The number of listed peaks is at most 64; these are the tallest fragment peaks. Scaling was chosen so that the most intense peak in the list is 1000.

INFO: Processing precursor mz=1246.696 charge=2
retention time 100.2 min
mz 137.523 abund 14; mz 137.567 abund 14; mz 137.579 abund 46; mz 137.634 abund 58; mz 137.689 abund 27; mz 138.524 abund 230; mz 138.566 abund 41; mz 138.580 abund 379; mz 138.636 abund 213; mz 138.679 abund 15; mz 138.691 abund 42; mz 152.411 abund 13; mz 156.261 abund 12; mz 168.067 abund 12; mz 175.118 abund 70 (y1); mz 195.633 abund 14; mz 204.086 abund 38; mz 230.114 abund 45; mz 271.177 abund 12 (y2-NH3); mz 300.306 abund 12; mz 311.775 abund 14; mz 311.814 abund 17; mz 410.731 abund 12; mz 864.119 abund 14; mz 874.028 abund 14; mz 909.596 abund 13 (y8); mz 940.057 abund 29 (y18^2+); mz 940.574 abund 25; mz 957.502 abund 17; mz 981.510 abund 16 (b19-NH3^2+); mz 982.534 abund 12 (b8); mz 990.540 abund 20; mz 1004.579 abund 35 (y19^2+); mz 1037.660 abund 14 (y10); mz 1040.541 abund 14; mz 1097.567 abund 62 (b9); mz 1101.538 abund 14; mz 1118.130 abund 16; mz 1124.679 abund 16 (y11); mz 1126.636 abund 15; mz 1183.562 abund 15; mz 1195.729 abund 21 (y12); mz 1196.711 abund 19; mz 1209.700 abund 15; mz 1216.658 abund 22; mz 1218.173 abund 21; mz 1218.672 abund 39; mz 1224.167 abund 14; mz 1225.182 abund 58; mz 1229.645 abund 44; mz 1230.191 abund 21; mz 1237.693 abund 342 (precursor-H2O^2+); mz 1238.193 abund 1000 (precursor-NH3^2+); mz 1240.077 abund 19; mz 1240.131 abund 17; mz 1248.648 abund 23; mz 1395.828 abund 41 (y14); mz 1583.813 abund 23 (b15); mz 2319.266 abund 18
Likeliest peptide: QINEEIVRDTVASGAPINAILLR, 90%
Chemical formula: C108H186N32O35; Monoisotopic mass: 2491.3758 Da; Share of listed intensity explained: 49%; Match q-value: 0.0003; Observed mass: 2491.377 Da

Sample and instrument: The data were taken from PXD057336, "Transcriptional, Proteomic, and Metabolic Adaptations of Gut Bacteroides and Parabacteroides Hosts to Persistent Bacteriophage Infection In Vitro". Proteins were digested with trypsin. The spectra come from Orbitrap Exploris 480, and fragmentation was by HCD.